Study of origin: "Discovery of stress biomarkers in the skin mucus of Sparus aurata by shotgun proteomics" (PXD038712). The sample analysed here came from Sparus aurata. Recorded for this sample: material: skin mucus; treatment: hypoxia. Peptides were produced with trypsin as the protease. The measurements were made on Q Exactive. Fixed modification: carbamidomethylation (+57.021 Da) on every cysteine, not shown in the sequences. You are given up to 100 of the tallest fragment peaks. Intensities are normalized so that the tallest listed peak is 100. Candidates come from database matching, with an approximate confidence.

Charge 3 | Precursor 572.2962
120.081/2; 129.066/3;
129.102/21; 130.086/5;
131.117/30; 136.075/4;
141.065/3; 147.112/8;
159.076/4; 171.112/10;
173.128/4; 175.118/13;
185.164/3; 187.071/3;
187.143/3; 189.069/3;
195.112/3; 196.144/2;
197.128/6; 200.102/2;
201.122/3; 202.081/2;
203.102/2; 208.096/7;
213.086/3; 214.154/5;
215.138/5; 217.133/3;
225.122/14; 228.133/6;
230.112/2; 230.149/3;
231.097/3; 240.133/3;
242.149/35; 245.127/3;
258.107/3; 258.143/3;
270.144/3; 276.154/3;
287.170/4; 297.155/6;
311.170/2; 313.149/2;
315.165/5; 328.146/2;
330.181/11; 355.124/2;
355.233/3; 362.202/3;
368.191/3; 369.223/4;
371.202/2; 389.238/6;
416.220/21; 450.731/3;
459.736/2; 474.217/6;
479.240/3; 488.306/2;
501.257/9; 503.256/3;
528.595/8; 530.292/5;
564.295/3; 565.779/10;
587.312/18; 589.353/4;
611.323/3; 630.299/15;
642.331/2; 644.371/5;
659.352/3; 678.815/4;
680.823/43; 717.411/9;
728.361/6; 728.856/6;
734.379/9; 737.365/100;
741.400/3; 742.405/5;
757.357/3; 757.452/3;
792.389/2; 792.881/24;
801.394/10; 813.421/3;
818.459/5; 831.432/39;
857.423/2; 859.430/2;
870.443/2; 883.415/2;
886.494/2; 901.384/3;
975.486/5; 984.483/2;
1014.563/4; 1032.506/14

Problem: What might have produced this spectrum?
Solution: {"LQLTEENLDRAQER": "very strong"}

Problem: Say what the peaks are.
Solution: y1 at 175.118 | int. LT-CO at 187.143 | int. LT-H2O at 197.128 | int. AQ at 200.102 | int. TE-CO at 203.102 | int. TE-H2O at 213.086 | a2 at 214.154 | int. LT at 215.138 | b2-NH3 at 225.122 | int. NL at 228.133 | int. QE-CO at 230.112 | int. TE at 231.097 | b2 at 242.149 | int. QE at 258.107 | y5++ at 330.181 | b3 at 355.233 | y8++ at 501.257 | y4 at 503.256 | y9++ at 565.779 | y10++ at 630.299 | b11++ at 642.331 | y5 at 659.352 | y11++ at 680.823 | y12-H2O++ at 728.361 | y12-NH3++ at 728.856 | y12++ at 737.365 | y6-NH3 at 757.357 | y13-H2O++ at 792.389 | y13-NH3++ at 792.881 | y13++ at 801.394 | y7-NH3 at 870.443 | y8-NH3 at 984.483

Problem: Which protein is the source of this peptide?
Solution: Tropomyosin alpha-3 chain-like (LOC115581997, A0A671UX99), residues 57 to 70.

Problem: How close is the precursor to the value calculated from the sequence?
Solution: Error +1.3 ppm vs. calculated m/z 572.2955.

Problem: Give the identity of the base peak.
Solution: The ion y12++ accounts for m/z 737.365: the last 12 residues (LTEENLDRAQER), charge 2+.